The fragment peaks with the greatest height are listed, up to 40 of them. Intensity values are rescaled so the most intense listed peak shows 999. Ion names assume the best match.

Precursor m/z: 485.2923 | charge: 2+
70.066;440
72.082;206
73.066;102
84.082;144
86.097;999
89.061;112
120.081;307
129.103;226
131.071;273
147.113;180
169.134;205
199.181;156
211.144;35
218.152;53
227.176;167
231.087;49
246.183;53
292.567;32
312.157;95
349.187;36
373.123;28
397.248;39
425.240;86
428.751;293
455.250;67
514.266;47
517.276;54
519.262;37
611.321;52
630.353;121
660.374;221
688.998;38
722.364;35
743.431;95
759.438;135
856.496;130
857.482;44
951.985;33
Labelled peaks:
70.066  imm. P
72.082  imm. V
84.082  imm. K-NH3
86.097  imm. L/I
129.103  y1-H2O
147.113  y1
211.144  b2
246.183  y2
312.157  int(PVD)
397.248  a4
425.240  b4
428.751  y7²⁺
514.266  int(VDIW)
611.321  int(PVDIW)
660.374  y5
759.438  y6
856.496  y7
Best candidate: IPVDIWVK (0.99)
PTMs: none; Molecular formula: C48H76N10O11; Share of listed intensity explained: 62%; Cleavages seen: 6 of 7; Stretches of unproven order: I5-W6

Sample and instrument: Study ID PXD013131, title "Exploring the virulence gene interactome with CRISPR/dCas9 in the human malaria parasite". The sample derives from Plasmodium falciparum 3D7. Recorded for this sample: strain: 3D7. Proteins were subjected to digestion with trypsin. Note that the data were acquired on Q Exactive HF-X with HCD fragmentation.